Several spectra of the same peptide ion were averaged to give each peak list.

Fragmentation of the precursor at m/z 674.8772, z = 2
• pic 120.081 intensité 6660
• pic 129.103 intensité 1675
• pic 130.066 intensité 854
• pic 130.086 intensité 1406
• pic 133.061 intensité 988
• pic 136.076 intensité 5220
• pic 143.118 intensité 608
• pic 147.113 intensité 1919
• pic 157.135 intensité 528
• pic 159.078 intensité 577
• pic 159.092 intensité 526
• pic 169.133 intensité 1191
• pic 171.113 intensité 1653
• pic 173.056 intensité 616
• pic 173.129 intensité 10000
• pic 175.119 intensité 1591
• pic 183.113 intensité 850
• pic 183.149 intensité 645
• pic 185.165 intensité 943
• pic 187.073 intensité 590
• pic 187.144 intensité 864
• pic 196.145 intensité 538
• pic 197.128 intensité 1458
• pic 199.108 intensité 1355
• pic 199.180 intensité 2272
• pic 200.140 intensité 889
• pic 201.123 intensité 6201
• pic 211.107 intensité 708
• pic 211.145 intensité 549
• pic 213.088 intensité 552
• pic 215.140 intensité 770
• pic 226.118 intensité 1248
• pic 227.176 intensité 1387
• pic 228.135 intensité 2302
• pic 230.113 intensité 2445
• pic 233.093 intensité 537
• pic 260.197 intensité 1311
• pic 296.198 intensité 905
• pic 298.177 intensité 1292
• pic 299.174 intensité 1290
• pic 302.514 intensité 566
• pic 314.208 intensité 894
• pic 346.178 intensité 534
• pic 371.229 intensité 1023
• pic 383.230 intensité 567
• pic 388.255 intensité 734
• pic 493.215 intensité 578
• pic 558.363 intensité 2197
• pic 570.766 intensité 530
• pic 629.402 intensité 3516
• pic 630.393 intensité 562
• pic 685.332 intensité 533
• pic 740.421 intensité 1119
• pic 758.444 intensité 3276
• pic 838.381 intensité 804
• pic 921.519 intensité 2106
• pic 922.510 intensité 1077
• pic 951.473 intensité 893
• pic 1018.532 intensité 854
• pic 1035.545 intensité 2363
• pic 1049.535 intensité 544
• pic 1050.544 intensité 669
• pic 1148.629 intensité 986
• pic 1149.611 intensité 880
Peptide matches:
  SLLNYEAGLQLK (almost certain, 99%)
PTMs: none; Theoretical neutral mass: 1347.7398 Da; Bond coverage: 8 of 11; Protein: Arabinose import ATP-binding protein AraG (araG, P0AAF3); Order taken from the database: S1-L2, N4-Y5, G8-L9
Peak labels:
- 147.11: y1
- 260.20: y2
- 388.26: y3
- 558.36: y5
- 629.40: y6
- 758.44: y7
- 1035.55: y9
- 1148.63: y10
- 201.12: b2
- 314.21: b3
- 129.10: y1-H2O
- 130.09: y1-NH3
- 371.23: y3-NH3
- 183.11: b2-H2O
- 296.20: b3-H2O
- 173.13: a2
- 143.12: internal GL-CO
- 171.11: internal GL
- 199.18: internal LL-CO
- 200.14: internal LN-CO
- 227.18: internal LL
- 228.14: internal LN
- 299.17: internal GLQ
- 136.08: Y immonium

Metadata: The sample analysed here came from Escherichia coli. Note that fragmentation was by HCD.